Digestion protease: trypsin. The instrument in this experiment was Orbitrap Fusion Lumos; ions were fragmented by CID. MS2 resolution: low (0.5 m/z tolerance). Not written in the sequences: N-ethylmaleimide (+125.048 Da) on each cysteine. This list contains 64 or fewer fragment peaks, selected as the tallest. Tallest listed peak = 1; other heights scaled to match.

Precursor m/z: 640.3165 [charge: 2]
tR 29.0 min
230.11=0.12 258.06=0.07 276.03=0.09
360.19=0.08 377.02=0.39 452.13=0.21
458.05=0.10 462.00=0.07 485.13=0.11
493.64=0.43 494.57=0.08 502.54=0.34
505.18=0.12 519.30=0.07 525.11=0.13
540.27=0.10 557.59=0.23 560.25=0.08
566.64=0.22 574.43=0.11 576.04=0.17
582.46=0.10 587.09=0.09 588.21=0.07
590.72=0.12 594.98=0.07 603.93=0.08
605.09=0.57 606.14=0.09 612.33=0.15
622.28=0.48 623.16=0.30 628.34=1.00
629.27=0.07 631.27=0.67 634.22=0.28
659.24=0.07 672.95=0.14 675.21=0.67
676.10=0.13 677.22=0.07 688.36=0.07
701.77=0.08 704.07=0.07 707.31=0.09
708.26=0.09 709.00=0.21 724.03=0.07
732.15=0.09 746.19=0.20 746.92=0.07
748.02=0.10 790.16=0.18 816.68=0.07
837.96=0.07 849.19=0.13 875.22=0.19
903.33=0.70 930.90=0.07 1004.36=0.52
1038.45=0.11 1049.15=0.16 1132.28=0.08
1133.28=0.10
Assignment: RANYAVDLTQE, near certain
Modified residues: none | Formula: C54H86N16O20 | Matched intensity: 44% | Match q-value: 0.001 | Precursor neutral mass: 1278.618 Da | Order not fixed by the main ion series: R1-Y4
Ions assigned: y(2) = 276.03, y(3) = 377.02, y(5) = 605.09, y(6) = 704.07, b(4) = 505.18, b(5) = 576.04, b(6) = 675.21, b(7) = 790.16, b(8) = 903.33, b(8)^2+ = 452.13, b(9) = 1004.36, b(9)^2+ = 502.54, b(10)^2+ = 566.64, y(2)-H2O = 258.06, y(5)-H2O = 587.09, precursor-H2O^2+ = 631.27, y(5) isotope = 606.14, b(6) isotope = 676.10